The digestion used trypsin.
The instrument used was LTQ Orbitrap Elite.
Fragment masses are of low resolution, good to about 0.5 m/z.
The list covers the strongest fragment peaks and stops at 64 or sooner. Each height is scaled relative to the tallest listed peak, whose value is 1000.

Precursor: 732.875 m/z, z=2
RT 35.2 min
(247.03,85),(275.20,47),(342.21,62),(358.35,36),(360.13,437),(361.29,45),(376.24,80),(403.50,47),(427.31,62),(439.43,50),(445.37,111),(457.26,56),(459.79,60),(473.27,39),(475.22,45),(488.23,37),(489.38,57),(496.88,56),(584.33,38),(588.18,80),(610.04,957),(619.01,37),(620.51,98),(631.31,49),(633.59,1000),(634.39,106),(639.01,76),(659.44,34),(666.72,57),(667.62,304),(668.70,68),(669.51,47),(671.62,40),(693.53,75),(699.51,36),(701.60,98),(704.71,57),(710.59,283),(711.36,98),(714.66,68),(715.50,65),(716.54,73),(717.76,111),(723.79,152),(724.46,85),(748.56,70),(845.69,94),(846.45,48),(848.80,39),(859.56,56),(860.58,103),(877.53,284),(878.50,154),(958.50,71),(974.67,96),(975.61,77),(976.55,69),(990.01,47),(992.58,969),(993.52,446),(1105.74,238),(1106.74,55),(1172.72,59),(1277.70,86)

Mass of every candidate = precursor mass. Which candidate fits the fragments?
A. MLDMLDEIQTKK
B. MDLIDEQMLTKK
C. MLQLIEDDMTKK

B, i.e. MDLIDEQMLTKK.

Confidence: confident
Peak annotations:
  247.03 b_2
  275.20 y_2
  342.21 b_3-H2O
  358.35 y_3-H2O
  360.13 b_3
  361.29 b_3 iso1
  376.24 y_3
  439.43 y_7²⁺
  445.37 a_4
  473.27 b_4
  489.38 y_4
  496.88 y_8²⁺
  588.18 b_5
  610.04 y_10²⁺
  620.51 y_5
  667.62 y_11²⁺
  723.79 parent-H2O²⁺
  748.56 y_6
  859.56 y_7-H2O
  860.58 y_7-NH3
  877.53 y_7
  878.50 y_7 iso1
  958.50 b_8-H2O
  974.67 y_8-H2O
  992.58 y_8
  993.52 y_8 iso1
  1105.74 y_9
  1106.74 y_9 iso1
  1172.72 b_10-H2O